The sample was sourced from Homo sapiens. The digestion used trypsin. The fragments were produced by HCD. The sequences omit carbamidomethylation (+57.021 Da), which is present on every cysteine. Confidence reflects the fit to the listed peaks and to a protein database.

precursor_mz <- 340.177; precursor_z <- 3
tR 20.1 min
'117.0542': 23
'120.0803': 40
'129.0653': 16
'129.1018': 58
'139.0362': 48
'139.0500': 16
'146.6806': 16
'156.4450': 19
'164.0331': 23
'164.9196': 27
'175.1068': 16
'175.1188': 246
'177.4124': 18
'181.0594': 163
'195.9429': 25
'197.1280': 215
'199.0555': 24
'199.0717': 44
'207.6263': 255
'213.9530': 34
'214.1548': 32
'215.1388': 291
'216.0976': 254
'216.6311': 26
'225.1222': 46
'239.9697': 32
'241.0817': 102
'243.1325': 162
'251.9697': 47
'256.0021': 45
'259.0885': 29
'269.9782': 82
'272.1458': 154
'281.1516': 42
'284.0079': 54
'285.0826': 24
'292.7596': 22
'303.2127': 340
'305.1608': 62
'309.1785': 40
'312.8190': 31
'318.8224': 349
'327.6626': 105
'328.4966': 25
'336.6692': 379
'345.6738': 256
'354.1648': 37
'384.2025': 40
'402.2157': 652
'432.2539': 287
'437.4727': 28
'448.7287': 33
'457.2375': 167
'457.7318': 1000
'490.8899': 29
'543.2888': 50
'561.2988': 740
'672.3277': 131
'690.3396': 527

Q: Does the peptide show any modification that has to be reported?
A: No, none.

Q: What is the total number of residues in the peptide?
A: 8 residues long.

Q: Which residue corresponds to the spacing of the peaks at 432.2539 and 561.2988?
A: The residue matching the gap of 129.0449 is glutamate (E), residue mass 129.0426.

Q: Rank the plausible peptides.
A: SQLEEEKR [secure, 99%]

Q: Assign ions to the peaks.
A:
y1 175.1188
y2 303.2127
y3 432.2539
y3^2+ 216.6311
y4 561.2988
y4^2+ 281.1516
y5 690.3396
y5^2+ 345.6738
y6^2+ 402.2157
b2 216.0976
y3-18^2+ 207.6263
y4-18 543.2888
y4-18^2+ 272.1458
y5-18 672.3277
y5-18^2+ 336.6692
y7-18^2+ 457.2375
y7-17^2+ 457.7318
b2-17 199.0717
int LE-28 215.1388
int LE-18 225.1222
int LE 243.1325

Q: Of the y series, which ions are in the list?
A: y1, y2, y3, y4, y5 and y6.

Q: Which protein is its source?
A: Kinesin-like protein KIF6 (KIF6, Q6ZMV9), residues 641 to 648.

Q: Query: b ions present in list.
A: b2.